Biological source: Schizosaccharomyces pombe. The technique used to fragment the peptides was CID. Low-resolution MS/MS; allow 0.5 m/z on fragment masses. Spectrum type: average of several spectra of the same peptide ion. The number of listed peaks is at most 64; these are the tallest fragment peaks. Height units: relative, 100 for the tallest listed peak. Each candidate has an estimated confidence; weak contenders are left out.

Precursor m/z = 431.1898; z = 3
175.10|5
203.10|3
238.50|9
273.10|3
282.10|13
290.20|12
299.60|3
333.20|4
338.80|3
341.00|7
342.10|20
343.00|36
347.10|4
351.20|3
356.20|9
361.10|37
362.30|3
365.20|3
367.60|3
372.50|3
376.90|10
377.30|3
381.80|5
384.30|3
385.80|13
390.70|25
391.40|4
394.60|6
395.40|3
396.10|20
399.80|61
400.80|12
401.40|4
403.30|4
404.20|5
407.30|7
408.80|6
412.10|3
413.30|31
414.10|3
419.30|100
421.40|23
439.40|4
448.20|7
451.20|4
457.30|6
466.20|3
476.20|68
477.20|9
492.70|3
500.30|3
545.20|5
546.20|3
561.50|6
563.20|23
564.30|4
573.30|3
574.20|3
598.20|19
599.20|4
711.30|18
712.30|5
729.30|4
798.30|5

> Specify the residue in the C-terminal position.
It is arginine (R).

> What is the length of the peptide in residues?
Residues: 11.

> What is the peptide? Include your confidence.
EYHADLSDADR
Chance of being right: 99%

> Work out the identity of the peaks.
175.10 = y1; 238.50 = y4(2+); 282.10 = y5(2+); 290.20 = y2; 338.80 = y6(2+); 356.20 = b6-18(2+); 361.10 = y3; 362.30 = y3 isotope; 396.10 = y7(2+); 399.80 = b7-18(2+); 476.20 = y4; 477.20 = y4 isotope; 500.30 = y9(2+); 563.20 = y5; 564.30 = y5 isotope; 598.20 = b5-18; 599.20 = b5-18 isotope; 711.30 = b6-18; 712.30 = b6-18 isotope; 729.30 = b6

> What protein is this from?
Homocitrate synthase, mitochondrial (lys4, Q9Y823), residues 401 to 411.

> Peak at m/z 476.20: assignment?
What appears at m/z 476.20 is y4, namely the last 4 residues (DADR), charge 1+.

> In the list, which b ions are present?
b6.